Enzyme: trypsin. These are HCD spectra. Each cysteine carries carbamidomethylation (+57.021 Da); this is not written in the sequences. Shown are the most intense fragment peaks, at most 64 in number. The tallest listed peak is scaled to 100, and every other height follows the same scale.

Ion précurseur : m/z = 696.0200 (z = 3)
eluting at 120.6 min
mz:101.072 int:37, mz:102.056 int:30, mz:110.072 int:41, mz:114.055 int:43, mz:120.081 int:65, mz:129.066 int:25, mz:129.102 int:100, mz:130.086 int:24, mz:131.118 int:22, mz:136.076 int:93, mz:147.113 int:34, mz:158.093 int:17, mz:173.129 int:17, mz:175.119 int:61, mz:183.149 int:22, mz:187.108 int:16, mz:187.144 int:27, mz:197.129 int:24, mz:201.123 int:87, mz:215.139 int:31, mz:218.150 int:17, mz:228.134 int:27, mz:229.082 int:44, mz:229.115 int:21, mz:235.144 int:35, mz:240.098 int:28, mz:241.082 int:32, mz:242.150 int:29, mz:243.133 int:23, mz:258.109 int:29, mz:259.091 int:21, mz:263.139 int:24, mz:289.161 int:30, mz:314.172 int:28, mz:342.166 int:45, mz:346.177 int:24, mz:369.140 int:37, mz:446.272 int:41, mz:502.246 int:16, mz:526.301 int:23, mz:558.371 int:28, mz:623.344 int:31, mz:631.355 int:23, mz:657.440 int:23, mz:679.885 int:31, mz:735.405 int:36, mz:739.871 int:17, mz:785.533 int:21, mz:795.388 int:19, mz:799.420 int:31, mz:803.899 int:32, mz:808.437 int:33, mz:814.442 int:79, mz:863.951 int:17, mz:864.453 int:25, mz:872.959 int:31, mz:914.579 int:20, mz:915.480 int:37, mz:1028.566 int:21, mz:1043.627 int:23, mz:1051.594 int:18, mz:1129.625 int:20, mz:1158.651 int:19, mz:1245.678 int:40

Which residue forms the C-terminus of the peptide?
K (lysine).

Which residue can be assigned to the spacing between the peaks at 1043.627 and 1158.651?
The spacing comes out at 115.024. That corresponds to aspartate (D), residue mass 115.027.

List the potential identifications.
[+42.0106]-ADLEEQLSDEEKVRIAAK (fairly confident, 90%)

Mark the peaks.
101.072 (immonium Q), 102.056 (immonium E), 114.055 (b(1)), 129.102 (y(1)-H2O), 130.086 (y(1)-NH3), 147.113 (y(1)), 201.123 (y(2)-NH3), 218.150 (y(2)), 229.082 (b(2)), 314.172 (a(3)), 342.166 (b(3)), 558.371 (y(5)), 623.344 (y(11) 2+), 657.440 (y(6)), 679.885 (y(12) 2+), 735.405 (y(13)-NH3 2+), 785.533 (y(7)), 808.437 (y(14) 2+), 863.951 (y(15)-H2O 2+), 864.453 (y(15)-NH3 2+), 872.959 (y(15) 2+), 914.579 (y(8)), 1043.627 (y(9)), 1158.651 (y(10)), 1245.678 (y(11))

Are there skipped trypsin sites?
Missed cleavage count: 2; located after K12 and R14.

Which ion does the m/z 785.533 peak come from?
m/z 785.533 corresponds to y(7), i.e. the last 7 residues (KVRIAAK), charge 1+.

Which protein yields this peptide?
F-actin-capping protein subunit alpha-2 (CAPZA2, P47755), residues 2 to 19.

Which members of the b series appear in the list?
b1, b2 and b3.